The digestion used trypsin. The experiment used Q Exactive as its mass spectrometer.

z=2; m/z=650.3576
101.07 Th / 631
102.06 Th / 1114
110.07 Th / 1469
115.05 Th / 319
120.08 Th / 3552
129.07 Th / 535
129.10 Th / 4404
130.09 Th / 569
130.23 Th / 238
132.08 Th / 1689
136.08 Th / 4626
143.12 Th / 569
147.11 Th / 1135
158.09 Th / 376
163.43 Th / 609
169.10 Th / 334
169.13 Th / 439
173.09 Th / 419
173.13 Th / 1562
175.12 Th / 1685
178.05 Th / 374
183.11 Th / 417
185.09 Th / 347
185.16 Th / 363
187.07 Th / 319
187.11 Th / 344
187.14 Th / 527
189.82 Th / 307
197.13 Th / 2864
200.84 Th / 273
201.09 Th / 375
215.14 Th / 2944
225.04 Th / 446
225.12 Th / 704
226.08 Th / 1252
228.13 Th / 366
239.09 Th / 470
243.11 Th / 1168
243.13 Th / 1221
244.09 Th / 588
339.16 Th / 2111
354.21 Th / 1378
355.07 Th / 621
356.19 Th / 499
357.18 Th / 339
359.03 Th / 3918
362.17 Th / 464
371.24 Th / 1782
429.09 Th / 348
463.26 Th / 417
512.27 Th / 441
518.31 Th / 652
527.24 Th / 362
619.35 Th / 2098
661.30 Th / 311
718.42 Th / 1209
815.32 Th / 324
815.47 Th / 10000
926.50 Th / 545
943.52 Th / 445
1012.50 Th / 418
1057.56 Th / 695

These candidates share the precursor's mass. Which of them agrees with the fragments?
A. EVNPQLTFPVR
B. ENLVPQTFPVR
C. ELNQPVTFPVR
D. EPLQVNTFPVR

Which one? C, ELNQPVTFPVR. Looking at matched b and y ions, we get 4 for A, 7 for B, 10 for C and 4 for D.

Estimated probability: 99%
Explained peaks:
mz,ion
175.12,y1
371.24,y3
518.31,y4
619.35,y5
718.42,y6
815.47,y7
943.52,y8
1057.56,y9
243.13,b2
357.18,b3
158.09,y1-17
354.21,y3-17
926.50,y8-17
463.26,y8-18(2+)
225.12,b2-18
339.16,b3-18
102.06,a1
215.14,a2
169.13,internal PV-28
197.13,internal PV
228.13,internal LN
243.11,internal NQ
356.19,internal LNQ
101.07,immonium Q
120.08,immonium F